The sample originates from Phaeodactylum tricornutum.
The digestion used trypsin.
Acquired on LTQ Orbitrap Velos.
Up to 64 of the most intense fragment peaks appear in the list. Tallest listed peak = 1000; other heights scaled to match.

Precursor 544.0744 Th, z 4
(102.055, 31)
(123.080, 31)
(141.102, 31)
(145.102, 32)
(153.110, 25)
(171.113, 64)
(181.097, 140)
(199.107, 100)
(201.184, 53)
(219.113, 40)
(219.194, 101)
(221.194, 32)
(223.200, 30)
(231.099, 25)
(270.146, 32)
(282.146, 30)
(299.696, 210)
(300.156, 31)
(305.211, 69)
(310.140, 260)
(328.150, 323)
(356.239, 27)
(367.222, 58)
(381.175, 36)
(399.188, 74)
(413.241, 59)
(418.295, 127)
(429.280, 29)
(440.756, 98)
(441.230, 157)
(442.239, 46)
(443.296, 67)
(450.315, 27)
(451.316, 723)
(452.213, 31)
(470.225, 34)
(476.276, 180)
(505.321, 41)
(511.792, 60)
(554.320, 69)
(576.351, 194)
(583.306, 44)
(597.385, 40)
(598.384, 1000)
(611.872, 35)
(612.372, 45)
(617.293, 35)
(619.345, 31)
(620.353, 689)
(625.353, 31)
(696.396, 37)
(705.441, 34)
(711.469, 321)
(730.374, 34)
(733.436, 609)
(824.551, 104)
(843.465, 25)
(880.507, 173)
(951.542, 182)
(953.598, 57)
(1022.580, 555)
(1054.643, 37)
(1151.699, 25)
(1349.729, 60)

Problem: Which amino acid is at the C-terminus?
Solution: K = lysine.

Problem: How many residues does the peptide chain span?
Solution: Length: 14 residues.

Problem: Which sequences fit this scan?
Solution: [iTRAQ8plex]-LSDLFAAPTEILFK[iTRAQ8plex] (0.99)

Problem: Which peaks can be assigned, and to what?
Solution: 598.384: y2 | 451.316: y1 | 620.353: b3 | 733.436: b4 | 1022.580: b7 | 328.150: internal PTE | 711.469: y3 | 310.140: internal PTE-H2O | 299.696: y2²⁺ | 576.351: y7²⁺ | 951.542: b6 | 880.507: b5 | 441.230: internal PTEI | 181.097: internal PT-H2O | 418.295: b1 | 824.551: y4 | 199.107: internal PT | 399.188: internal APTE | 554.320: internal PTEIL | 305.211: tag ion | 171.113: internal PT-CO | 1349.729: b10 | 953.598: y5 | 612.372: y8²⁺ isotope | 505.321: b2 | 219.113: internal FA | 1054.643: y6 | 611.872: y8²⁺ | 705.441: a4 | 270.146: internal APT | 102.055: imm. E | 356.239: y3²⁺ | 231.099: internal TE | 1151.699: y7

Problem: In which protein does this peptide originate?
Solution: UBX domain-containing protein (PTTT1_LOCUS4236, A0A8J9X171), residues 173 to 186.

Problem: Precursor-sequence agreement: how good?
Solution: Theoretical m/z = 544.0737, thus error = +1.3 ppm.